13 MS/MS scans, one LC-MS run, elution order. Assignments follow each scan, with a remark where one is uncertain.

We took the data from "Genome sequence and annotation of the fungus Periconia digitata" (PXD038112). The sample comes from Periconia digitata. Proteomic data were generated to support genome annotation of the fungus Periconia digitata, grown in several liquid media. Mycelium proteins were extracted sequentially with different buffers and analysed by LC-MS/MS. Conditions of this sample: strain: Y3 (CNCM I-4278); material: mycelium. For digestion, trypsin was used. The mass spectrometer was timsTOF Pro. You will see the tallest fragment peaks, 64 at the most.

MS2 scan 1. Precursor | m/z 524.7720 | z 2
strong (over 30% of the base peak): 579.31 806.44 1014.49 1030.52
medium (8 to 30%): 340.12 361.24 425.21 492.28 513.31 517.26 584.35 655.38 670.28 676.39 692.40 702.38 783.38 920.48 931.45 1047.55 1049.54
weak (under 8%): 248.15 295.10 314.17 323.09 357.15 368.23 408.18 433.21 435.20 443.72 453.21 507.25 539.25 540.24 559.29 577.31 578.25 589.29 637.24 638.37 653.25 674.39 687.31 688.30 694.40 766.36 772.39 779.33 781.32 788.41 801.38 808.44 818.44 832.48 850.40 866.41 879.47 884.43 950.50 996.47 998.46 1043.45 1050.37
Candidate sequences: {"QNNISMLTK": "99%"}
Molecular formula: C43H77N13O15S | Precursor mass error: -8.4 ppm | Protein's organism: Periconia digitata | Measured neutral mass: 1047.529 Da
Explained peaks: b3-NH3+ at 340.12, b3+ at 357.15, y3+ at 361.24, int(SMLT) at 433.21, b4-NH3+ at 453.21, y4+ at 492.28, b5-H2O+ at 539.25, b5-NH3+ at 540.24, y5+ at 579.31, b6-H2O+ at 670.28, y6-H2O+ at 674.39, b6+ at 688.30, y6+ at 692.40, b7-H2O+ at 783.38, b7+ at 801.38, y7+ at 806.44, b8-H2O+ at 884.43, y8+ at 920.48

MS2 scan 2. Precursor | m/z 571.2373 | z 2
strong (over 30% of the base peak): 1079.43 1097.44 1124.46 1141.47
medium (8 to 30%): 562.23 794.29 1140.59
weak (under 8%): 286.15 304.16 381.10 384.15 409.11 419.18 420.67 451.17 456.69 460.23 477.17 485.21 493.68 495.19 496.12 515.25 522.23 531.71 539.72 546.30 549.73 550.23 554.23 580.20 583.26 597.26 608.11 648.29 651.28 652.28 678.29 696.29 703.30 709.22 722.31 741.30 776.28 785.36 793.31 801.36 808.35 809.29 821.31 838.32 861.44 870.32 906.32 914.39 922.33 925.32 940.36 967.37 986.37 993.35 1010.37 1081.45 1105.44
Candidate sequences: unknown
Measured neutral mass: 1140.460 Da

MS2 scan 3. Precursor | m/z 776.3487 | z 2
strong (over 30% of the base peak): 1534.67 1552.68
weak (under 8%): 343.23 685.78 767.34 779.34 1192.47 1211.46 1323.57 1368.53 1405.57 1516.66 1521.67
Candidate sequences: {"EVLQEESNVQPVK and an iron(III) ion in place of three protons (+52.911 Da), position not fixed by the fragments": "40%", "another sequence or form": "60%"}
Measured neutral mass: 1550.683 Da
Explained peaks: y3+ at 343.23, parent-H2O++ at 767.34, y10-H2O+ at 1192.47, y11+ at 1323.57, b12+ at 1405.57

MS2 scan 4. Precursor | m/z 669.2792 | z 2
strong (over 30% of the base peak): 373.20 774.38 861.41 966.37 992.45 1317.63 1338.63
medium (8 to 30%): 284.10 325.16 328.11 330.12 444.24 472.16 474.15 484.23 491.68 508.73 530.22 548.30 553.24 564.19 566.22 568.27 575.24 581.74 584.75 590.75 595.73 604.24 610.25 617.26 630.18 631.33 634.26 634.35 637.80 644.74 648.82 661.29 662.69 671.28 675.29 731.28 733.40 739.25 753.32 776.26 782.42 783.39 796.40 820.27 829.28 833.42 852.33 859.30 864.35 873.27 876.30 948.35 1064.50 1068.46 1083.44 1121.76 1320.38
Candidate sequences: {"DTEMSGSWAPEK": "85%", "another sequence or form": "15%"}
Molecular formula: C56H84N14O22S | Precursor mass error: -12.5 ppm | Protein's organism: Periconia digitata | Measured neutral mass: 1336.544 Da
Explained peaks: b3-H2O+ at 328.11, y3+ at 373.20, y4+ at 444.24, b5+ at 564.19, y7+ at 774.38, y8+ at 861.41, b8-H2O+ at 876.30, y9+ at 992.45

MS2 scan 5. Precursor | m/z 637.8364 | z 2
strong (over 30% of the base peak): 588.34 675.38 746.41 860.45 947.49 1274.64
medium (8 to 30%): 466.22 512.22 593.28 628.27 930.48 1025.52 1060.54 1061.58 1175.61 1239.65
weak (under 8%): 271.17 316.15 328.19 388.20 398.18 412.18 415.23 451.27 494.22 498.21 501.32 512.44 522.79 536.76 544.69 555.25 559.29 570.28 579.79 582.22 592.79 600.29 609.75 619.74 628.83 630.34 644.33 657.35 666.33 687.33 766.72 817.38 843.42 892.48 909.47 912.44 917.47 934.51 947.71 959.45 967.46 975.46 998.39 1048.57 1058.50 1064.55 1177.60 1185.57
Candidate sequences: {"VDISNASSAAALR": "99%"}
Molecular formula: C52H91N17O20 | Precursor mass error: -3.4 ppm | Protein's organism: Periconia digitata | Measured neutral mass: 1273.658 Da
Explained peaks: int(DIS) at 316.15, b3+ at 328.19, y5+ at 501.32, y12-NH3++ at 579.79, y6+ at 588.34, b6+ at 600.29, parent-H2O++ at 628.83, y7+ at 675.38, b7+ at 687.33, y8+ at 746.41, y9-NH3+ at 843.42, y9+ at 860.45, y10-NH3+ at 930.48, y10+ at 947.49, y12+ at 1175.61

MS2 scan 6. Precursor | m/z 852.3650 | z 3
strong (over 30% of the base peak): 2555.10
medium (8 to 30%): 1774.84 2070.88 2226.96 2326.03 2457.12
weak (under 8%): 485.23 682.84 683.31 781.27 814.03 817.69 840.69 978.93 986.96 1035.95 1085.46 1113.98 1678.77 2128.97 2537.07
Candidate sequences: {"DNVGVDT[Phospho]PPDTPAQATHNGENGIR": "85%", "another sequence or form": "15%"}
Molecular formula: C101H160N33O43P | Precursor mass error: -13.8 ppm | Protein's organism: Periconia digitata | Measured neutral mass: 2554.073 Da
Explained peaks: b5+ at 485.23, y13++ at 682.84, b7+ at 781.27, y23+++ at 814.03, y19-H3PO4++ at 986.96, y19++ at 1035.95, y20++ at 1085.46, y21++ at 1113.98, y17+ at 1774.84, y19+ at 2070.88, y21-H3PO4+ at 2128.97, y21+ at 2226.96, y22+ at 2326.03, parent+ at 2555.10

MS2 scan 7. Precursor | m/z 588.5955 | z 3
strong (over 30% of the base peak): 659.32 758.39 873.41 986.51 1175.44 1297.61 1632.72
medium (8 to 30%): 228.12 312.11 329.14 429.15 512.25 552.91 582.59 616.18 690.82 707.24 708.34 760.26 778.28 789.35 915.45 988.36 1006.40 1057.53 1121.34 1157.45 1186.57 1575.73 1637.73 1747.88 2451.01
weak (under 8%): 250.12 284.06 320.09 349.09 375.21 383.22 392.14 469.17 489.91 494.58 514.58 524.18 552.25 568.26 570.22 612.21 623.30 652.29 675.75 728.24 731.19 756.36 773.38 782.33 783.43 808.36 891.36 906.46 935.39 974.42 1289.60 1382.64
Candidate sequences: {"MGC[Carbamidomethyl]TQEAIDVFEAHR": "99%"}
Molecular formula: C73H114N22O25S2 | Precursor mass error: -6.8 ppm | Protein's organism: Periconia digitata | Measured neutral mass: 1762.765 Da
Explained peaks: int(QEA) at 329.14, b3+ at 349.09, y3+ at 383.22, y4+ at 512.25, parent-H2O+++ at 582.59, y5+ at 659.32, b6+ at 707.24, y12++ at 708.34, y6+ at 758.39, b7-H2O+ at 760.26, b7+ at 778.28, y14-NH3++ at 808.36, y7+ at 873.41, b8+ at 891.36, y8+ at 986.51, b9-H2O+ at 988.36, b9+ at 1006.40, y9+ at 1057.53, y10+ at 1186.57, y11-NH3+ at 1297.61, y13+ at 1575.73, y14+ at 1632.72

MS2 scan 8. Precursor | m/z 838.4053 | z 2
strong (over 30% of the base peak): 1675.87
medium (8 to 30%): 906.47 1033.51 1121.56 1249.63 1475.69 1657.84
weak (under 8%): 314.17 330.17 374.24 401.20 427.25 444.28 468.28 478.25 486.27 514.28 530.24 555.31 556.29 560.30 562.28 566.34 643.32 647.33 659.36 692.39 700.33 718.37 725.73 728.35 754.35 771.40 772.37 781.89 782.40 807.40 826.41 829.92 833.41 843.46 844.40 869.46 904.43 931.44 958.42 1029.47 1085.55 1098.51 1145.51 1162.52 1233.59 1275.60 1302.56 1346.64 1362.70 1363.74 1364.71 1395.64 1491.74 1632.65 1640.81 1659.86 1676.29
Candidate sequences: {"SLEALEEADASGELNK": "99%"}
Molecular formula: C69H114N18O30 | Precursor mass error: +0.7 ppm | Protein's organism: Periconia digitata | Measured neutral mass: 1674.796 Da
Explained peaks: b3+ at 330.17, y3+ at 374.24, b4+ at 401.20, b5+ at 514.28, y5+ at 560.30, b6+ at 643.32, y6+ at 647.33, y7+ at 718.37, b7-H2O+ at 754.35, b7+ at 772.37, y8+ at 833.41, y9+ at 904.43, b9+ at 958.42, b10+ at 1029.47, b11-H2O+ at 1098.51, y11-NH3+ at 1145.51, y11+ at 1162.52, y12+ at 1275.60, b13+ at 1302.56, y13+ at 1346.64, y14+ at 1475.69

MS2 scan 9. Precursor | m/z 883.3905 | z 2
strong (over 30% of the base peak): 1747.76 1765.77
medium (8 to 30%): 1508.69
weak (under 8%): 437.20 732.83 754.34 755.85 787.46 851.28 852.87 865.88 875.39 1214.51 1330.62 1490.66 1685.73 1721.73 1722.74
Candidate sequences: {"EEPVVDQEPLLTSEK and an iron(III) ion in place of three protons (+52.911 Da), position not fixed by the fragments": "40%", "another sequence or form": "60%"}
Measured neutral mass: 1764.766 Da
Explained peaks: b4-H2O+ at 437.20, y13++ at 754.34, y7+ at 787.46, y13-NH3+ at 1490.66, parent+ at 1765.77

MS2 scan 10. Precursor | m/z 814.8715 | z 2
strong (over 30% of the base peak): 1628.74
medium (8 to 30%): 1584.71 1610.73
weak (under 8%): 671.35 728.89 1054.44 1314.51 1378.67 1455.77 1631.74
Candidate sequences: no confident match
Measured neutral mass: 1627.728 Da

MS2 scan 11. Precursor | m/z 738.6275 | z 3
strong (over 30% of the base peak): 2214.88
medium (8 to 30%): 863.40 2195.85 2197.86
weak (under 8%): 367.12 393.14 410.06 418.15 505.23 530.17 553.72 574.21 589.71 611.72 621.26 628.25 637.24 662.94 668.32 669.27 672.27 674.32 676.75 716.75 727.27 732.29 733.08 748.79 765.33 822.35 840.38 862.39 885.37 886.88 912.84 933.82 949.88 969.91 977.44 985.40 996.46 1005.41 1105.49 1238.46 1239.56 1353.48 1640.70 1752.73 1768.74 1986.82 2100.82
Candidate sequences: {"GGDSEGALQGALENPPYGGDEK with an iron(III) ion in place of three protons (+52.911 Da); the site is not settled": "40%", "another sequence or form": "60%"}
Measured neutral mass: 2212.861 Da
Explained peaks: y5+ at 505.23, b7+ at 574.21, b8-H2O+ at 669.27, y7+ at 765.33, y8+ at 862.39, b13+ at 1238.46, y15+ at 1640.70, y17+ at 1768.74

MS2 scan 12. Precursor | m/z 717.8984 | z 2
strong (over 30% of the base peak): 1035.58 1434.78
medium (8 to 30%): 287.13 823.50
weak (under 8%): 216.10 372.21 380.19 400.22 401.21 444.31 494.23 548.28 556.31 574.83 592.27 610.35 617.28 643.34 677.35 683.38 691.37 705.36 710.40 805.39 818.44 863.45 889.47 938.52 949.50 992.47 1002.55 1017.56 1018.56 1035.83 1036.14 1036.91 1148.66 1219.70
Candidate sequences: {"SQAIPDLHELLAK": "99%"}
Molecular formula: C64H107N17O20 | Precursor mass error: -3.9 ppm | Protein's organism: Periconia digitata | Measured neutral mass: 1433.782 Da
Explained peaks: b2+ at 216.10, b3+ at 287.13, int(LHE) at 380.19, b4+ at 400.22, y4+ at 444.31, y10++ at 574.83, int(PDLHE) at 592.27, y11++ at 610.35, y7+ at 823.50, y8+ at 938.52, y9-H2O+ at 1017.56, y9-H2O+ M+1 at 1018.56, y9+ at 1035.58, y10+ at 1148.66, y11+ at 1219.70, parent+ at 1434.78

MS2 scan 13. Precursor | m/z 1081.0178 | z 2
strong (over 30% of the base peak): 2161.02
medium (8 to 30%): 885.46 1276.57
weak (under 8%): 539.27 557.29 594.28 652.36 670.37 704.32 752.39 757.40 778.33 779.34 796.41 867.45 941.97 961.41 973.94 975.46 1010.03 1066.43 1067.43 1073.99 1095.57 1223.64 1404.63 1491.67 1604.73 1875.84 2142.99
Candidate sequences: {"TIAEAALSGAPLQC[Carbamidomethyl]WDNSTR": "90%"}
Molecular formula: C91H145N27O32S | Precursor mass error: -2.7 ppm | Protein's organism: Periconia digitata | Measured neutral mass: 2160.021 Da
Explained peaks: b6+ at 557.29, b7-H2O+ at 652.36, b7+ at 670.37, b8+ at 757.40, y6+ at 778.33, b9-H2O+ at 796.41, b10-H2O+ at 867.45, b10+ at 885.46, y18++ at 973.94, y8+ at 1066.43, y8+ M+1 at 1067.43, b13+ at 1223.64, y10+ at 1276.57, y12+ at 1404.63, y13+ at 1491.67, y14+ at 1604.73, y17+ at 1875.84, parent+ at 2161.02